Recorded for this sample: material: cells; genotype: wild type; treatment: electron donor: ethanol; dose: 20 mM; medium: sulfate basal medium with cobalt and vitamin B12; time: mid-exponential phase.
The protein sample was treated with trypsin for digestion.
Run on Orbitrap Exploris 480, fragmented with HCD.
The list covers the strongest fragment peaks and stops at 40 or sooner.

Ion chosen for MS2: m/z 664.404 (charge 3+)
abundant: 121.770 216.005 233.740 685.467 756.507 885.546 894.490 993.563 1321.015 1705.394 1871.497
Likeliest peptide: TPVGLISPEVLEALNLVVK
Estimated confidence: 90%
Elemental formula: C92H159N21O27 | Calculated mass: 1990.1714 Da | Share of listed intensity explained: 58%
Fragment annotation:
685.467  y6
756.507  y7
885.546  y8
894.490  b9
993.563  b10